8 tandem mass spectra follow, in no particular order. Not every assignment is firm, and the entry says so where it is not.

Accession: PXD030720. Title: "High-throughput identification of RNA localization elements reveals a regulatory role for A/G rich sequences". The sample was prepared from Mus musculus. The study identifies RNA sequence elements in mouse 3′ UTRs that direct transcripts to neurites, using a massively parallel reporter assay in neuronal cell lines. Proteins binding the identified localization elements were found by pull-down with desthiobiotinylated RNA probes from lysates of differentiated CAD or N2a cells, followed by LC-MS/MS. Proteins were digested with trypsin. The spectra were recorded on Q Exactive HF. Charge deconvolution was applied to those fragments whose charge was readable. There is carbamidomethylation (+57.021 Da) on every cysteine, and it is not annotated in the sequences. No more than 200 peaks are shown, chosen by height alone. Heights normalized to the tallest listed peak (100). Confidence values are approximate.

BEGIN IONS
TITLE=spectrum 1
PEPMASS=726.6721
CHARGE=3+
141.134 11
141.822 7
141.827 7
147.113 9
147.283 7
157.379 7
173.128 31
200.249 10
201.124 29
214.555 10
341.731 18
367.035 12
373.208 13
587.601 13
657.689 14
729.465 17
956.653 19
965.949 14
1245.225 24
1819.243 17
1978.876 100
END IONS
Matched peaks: -
Potential peptides: unidentified

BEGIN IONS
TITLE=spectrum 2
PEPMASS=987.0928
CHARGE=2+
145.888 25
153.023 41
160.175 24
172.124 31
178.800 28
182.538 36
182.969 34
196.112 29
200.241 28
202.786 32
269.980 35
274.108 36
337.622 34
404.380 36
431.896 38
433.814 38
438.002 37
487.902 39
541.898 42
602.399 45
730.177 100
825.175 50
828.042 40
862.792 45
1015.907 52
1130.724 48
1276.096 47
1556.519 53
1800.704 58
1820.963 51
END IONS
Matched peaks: -
Potential peptides: no confident match

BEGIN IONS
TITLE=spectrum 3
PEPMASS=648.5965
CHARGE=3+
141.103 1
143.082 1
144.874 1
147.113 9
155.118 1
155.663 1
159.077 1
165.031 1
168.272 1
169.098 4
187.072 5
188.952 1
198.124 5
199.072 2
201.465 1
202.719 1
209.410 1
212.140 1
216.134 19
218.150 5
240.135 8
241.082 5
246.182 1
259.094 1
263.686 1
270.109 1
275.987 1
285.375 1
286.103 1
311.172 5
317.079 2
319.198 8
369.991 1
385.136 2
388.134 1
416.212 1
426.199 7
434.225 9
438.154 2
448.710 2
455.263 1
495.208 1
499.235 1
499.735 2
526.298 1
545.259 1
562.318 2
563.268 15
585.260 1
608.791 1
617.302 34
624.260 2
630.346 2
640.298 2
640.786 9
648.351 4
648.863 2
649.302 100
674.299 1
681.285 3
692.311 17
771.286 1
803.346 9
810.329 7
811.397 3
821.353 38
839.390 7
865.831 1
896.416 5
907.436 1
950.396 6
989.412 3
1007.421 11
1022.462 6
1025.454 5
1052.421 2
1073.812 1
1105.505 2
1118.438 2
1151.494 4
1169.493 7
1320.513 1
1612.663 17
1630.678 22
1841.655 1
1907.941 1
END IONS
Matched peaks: -
Potential peptides: unknown

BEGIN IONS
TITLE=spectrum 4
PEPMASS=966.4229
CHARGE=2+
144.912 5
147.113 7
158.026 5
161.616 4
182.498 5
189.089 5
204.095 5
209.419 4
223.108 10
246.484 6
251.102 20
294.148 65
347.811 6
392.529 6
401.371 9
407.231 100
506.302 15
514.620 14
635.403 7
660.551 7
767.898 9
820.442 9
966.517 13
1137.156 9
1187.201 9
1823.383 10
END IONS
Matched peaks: -
Potential peptides: unknown

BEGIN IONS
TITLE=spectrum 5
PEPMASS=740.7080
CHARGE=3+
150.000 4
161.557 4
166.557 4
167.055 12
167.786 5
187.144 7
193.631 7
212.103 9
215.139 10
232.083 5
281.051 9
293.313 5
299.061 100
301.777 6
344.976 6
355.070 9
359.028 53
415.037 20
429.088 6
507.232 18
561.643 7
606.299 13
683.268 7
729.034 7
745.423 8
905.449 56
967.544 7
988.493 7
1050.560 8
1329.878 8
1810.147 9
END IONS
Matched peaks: -
Potential peptides: no confident match

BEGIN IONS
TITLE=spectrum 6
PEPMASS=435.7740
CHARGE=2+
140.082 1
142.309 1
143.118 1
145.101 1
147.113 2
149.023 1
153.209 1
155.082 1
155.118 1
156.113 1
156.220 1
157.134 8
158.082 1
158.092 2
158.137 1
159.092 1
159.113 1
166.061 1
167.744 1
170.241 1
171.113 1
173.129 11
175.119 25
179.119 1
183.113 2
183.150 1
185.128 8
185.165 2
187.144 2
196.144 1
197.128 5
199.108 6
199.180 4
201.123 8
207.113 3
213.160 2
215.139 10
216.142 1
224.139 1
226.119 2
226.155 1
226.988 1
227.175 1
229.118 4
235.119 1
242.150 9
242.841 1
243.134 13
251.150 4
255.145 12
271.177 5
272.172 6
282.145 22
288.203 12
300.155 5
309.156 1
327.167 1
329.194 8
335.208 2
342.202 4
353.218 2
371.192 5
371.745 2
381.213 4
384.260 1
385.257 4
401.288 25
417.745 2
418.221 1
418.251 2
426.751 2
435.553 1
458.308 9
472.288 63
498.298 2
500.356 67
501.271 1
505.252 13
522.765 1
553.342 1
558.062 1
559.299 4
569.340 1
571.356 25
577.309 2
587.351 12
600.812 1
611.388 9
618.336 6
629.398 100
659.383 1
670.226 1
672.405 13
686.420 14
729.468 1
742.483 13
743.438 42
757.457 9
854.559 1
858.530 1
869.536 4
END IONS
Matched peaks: 175.119 is y1, 288.203 is y2, 401.288 is y3, 500.356 is y4, 629.398 is y5, 742.483 is y6, 371.745 is y6^2+, 242.150 is b3, 371.192 is b4, 158.092 is y1-17, 271.177 is y2-17, 384.260 is y3-17, 611.388 is y5-18, 224.139 is b3-18, 157.134 is internal-AI-28, 185.128 is internal-AI, 185.165 is internal-VL-28, 199.180 is internal-LI-28, 201.123 is internal-EV-28, 213.160 is internal-VL, 215.139 is internal-IE-28, 227.175 is internal-LI, 229.118 is internal-EV, 243.134 is internal-IE, 342.202 is internal-IEV, 158.137 is internal-AI-28 13C, 216.142 is internal-IE-28 13C
Potential peptides:
1. GAIEVLIR 0.95
Bonds covered: 6 of 7; Organism: Mus musculus; Stretches of unproven order: G1-A2

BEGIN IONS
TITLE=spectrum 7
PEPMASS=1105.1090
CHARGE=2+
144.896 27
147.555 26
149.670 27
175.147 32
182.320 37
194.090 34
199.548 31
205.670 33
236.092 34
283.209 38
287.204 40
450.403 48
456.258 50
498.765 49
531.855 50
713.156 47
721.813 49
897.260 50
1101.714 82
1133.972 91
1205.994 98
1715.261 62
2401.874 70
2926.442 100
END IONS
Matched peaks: -
Potential peptides: unknown

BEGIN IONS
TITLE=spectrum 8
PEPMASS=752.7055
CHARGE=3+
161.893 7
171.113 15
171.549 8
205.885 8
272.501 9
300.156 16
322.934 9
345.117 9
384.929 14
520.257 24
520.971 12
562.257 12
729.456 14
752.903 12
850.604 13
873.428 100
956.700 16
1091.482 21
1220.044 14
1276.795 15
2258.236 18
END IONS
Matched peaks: 873.428 is y9, 300.156 is internal-TTP
Potential peptides:
1. QADVPAAVTDAAATTPAAEDAATK 0.60